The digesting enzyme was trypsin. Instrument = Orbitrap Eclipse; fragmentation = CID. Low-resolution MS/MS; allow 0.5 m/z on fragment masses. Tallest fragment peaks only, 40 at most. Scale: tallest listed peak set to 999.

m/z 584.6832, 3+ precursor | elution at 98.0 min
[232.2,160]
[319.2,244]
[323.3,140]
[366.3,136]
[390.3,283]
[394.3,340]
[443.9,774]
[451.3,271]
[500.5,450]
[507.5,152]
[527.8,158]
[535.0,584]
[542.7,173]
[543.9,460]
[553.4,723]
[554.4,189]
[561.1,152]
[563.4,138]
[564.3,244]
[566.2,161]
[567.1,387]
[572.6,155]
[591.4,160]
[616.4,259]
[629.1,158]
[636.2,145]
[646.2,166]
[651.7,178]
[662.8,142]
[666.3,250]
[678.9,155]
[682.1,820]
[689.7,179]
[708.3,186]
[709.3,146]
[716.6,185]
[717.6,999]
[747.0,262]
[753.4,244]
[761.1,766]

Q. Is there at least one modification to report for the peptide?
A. Yes. The peptide carries the following: a TMTpro tag on the N-terminus.

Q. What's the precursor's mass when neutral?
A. 1751.028 Da, the result of (m/z minus 1.00728) times 3.

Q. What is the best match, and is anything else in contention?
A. (+304.21)-VAIQAVLSLYASGR
Conf.: near certain, 99%

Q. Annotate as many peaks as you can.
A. 232.2 -> y2 | 319.2 -> y3 | 390.3 -> y4 | 500.5 -> b7++ | 535.0 -> b8-H2O++ | 543.9 -> b8++ | 553.4 -> y5 | 554.4 -> y5 isotope | 666.3 -> y6 | 682.1 -> b10++ | 716.6 -> b4 | 717.6 -> b11++ | 753.4 -> y7 | 761.1 -> b12++

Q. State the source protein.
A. Actin, cytoplasmic 2 (ACTG1, P63261), residues 134 to 147 (shared; other genes: 6).

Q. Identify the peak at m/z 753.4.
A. m/z 753.4 is y7: the last 7 residues (SLYASGR), charge 1+.